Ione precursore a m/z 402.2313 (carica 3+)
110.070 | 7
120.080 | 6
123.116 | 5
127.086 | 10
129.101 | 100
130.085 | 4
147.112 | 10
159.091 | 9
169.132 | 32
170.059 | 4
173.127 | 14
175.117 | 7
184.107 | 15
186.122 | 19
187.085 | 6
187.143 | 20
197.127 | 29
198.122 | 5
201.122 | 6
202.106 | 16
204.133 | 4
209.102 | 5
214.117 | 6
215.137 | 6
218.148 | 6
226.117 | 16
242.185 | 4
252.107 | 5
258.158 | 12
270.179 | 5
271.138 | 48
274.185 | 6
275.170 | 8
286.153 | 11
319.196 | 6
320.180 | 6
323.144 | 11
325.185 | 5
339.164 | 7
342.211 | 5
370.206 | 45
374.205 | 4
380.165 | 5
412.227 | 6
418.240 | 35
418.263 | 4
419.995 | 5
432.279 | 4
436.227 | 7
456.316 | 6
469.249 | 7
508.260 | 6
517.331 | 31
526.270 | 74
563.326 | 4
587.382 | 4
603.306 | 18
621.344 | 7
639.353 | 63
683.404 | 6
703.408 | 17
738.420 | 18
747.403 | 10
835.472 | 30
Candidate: (cam)-VNVPVIGGHAGK (75%)
Neutral mass: 1203.672 Da
Annotation:
* 110.070 = Imm-H
* 129.101 = a1
* 130.085 = y1-NH3
* 147.112 = y1
* 169.132 = internal VP-CO
* 186.122 = y2-H2O
* 197.127 = internal VP
* 204.133 = y2
* 209.102 = internal HA
* 214.117 = internal NV
* 252.107 = internal GGH
* 270.179 = internal VIG
* 271.138 = b2
* 275.170 = y3
* 320.180 = y7++
* 323.144 = internal GGHA
* 342.211 = a3
* 370.206 = b3
* 412.227 = y4
* 418.240 = y9++
* 469.249 = y5
* 526.270 = y6
* 639.353 = y7
* 738.420 = y8
* 835.472 = y9

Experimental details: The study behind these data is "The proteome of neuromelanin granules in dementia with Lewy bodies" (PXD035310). Organism(s): Homo sapiens. The protein sample was treated with trypsin for digestion. Tandem mass spectra were obtained on Orbitrap Fusion Lumos by means of HCD fragmentation.